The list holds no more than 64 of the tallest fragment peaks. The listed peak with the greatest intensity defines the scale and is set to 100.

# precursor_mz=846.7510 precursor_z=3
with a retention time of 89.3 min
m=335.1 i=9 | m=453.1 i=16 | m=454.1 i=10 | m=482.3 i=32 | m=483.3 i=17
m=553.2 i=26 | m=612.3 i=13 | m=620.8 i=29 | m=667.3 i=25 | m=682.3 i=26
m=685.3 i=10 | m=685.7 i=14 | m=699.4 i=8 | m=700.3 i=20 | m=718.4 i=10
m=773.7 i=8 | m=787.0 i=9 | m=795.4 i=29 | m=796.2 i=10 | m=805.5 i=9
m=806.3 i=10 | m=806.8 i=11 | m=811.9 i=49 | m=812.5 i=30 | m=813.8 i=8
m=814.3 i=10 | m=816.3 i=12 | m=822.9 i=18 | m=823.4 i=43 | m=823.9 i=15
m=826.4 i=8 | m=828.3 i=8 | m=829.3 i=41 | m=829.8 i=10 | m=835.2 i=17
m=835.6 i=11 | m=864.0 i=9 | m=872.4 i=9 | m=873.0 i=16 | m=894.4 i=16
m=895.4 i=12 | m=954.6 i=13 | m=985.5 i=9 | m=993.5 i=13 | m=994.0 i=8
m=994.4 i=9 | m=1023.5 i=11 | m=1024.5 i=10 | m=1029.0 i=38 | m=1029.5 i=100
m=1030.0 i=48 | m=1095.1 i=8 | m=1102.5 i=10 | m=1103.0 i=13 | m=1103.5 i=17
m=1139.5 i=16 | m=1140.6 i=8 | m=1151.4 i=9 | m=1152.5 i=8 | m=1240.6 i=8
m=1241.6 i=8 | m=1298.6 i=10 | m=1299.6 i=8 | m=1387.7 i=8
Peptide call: (tmtpro)-TVNSFTGQTFQEVQNAFC(cam)R
Certainty: confident
Alternative assignments: -
Precursor error: +0.7 ppm; Explained intensity: 45%; Backbone bonds with an ion: 11 of 18; Observed mass: 2537.231 Da; Termini: one end was not made by the enzyme; Order not fixed by the main ion series: T1-T6, G7-Q8, C18-R19
Fragment matches: 335.1 y2 | 482.3 y3 | 553.2 y4 | 667.3 y5 | 795.4 y6 | 894.4 y7 | 1023.5 y8 | 1151.4 y9 | 1298.6 y10 | 700.3 y11++ | 954.6 b6 | 1139.5 b8 | 1240.6 b9 | 620.8 b9++ | 1387.7 b10 | 823.4 b12++ | 872.4 b13++ | 1029.5 b16++ | 1103.0 b17++ | 993.5 b15++ or b7-H2O | 895.4 y7 13C | 1140.6 b8 13C | 1152.5 y9 13C | 1241.6 b9 13C | 1299.6 y10 13C

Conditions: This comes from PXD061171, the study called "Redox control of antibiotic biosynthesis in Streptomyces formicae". The biological source of the sample is Streptomyces formicae. Sample conditions: material: whole-cell biomass; medium: SFM agar; time: 5 days growth. The proteins were cleaved with trypsin. Peptides were fragmented with CID and the spectra were recorded on Orbitrap Eclipse. Fragment masses are of low resolution, good to about 0.5 m/z.